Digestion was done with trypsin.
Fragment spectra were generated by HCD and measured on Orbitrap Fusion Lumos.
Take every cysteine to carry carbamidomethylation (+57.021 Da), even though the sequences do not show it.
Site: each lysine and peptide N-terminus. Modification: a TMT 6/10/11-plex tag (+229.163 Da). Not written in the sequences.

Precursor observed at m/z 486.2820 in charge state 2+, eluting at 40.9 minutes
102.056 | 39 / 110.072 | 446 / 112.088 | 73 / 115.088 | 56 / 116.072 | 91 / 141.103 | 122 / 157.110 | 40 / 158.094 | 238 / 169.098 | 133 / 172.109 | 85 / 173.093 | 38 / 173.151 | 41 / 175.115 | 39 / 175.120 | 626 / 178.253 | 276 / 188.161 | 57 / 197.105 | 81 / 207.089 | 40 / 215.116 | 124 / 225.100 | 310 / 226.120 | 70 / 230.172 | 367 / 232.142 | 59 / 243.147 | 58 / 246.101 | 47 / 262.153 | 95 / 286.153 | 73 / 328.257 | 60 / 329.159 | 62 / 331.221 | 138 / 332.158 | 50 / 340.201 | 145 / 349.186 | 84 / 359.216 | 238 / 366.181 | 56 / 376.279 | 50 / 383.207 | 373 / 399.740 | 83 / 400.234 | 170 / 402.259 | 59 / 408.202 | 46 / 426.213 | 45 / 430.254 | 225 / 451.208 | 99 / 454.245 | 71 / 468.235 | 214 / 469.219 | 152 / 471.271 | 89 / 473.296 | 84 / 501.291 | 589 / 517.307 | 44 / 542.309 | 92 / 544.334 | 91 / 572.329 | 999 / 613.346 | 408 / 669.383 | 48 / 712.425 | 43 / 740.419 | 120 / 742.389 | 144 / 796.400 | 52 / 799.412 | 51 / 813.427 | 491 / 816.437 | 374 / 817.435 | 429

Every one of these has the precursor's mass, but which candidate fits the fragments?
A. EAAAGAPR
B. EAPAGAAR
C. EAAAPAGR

Option C. Number of matched b and y ions: 9 for A, 5 for B and 12 for C.

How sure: 0.99
Annotation:
572.329	b4
175.120	y1
501.291	b3
613.346	y7
383.207	y4-NH3
230.172	intact tag
359.216	b1
158.094	y1-NH3
430.254	b2
400.234	y4
331.221	a1
169.098	int(AP)
215.116	y2-NH3
141.103	int(AP-CO)
740.419	b6
542.309	y6
544.334	a4
471.271	y5
473.296	a3
112.088	imm R-NH3
286.153	y3-NH3
454.245	y5-NH3
226.120	int(PAG)
402.259	a2
232.142	y2
669.383	b5
712.425	a6
157.110	y1-H2O
102.056	imm E